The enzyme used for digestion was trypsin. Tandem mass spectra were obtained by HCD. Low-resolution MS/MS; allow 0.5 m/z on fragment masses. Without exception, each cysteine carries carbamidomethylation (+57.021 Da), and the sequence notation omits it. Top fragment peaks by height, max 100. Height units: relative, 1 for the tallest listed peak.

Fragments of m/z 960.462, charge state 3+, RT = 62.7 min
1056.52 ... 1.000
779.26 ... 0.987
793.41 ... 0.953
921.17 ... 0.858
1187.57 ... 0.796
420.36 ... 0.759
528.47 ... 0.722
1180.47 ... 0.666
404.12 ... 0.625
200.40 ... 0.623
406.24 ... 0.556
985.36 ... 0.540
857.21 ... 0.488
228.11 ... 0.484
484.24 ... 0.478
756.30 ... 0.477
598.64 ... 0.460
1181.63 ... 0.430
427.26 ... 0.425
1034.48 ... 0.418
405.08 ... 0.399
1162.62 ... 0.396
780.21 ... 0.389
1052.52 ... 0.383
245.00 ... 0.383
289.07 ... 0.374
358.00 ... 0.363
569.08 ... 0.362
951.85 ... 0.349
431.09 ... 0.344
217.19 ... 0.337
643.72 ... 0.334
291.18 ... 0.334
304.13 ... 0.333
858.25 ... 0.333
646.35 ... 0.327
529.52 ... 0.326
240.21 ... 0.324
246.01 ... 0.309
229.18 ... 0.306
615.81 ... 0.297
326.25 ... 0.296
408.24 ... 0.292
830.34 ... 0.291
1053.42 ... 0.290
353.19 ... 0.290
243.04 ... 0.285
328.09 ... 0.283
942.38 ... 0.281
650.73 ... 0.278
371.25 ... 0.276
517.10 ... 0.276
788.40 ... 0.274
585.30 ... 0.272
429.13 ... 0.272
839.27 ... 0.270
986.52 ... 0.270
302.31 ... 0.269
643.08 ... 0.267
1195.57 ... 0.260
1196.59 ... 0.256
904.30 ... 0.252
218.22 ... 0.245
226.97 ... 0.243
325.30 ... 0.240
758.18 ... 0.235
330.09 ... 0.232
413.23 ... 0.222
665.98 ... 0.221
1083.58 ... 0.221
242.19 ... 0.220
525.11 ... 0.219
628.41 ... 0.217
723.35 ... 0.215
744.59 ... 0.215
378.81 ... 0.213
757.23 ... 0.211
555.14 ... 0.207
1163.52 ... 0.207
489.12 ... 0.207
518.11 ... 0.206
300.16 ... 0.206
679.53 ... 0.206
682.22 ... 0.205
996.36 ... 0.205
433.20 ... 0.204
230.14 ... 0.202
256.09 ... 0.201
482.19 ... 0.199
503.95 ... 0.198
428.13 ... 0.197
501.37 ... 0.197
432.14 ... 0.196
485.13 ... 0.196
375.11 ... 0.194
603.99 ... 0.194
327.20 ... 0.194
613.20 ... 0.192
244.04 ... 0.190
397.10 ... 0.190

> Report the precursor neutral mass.
The m/z less the proton mass (1.00728), all multiplied by 3, is 2878.364 Da.

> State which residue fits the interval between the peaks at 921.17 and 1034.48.
Gap 113.31: leucine or isoleucine (L/I), residue mass 113.08.

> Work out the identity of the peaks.
289.07 y3+ +AAK | 404.12 y4+ +D | 517.10 y5+ +L | 646.35 y6+ +E | 793.41 y7+ +F | 921.17 y8+ +Q | 1034.48 y9+ +L | 643.08 b5+ | 756.30 b6+ +L | 378.81 b6++ | 857.21 b7+ +T | 429.13 b7++ | 985.36 b8+ +Q | 1056.52 b9+ +A | 1187.57 b10+ +M | 839.27 b7-H2O+ | 242.19 a2+ | 371.25 a3+ | 757.23 b6+ M+1 | 858.25 b7+ M+1 | 986.52 b8+ M+1

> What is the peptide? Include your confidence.
  RLEEDLTQAMGDEIDELQFELDAAK (confident)

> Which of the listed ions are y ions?
y3, y4, y5, y6, y7, y8 and y9.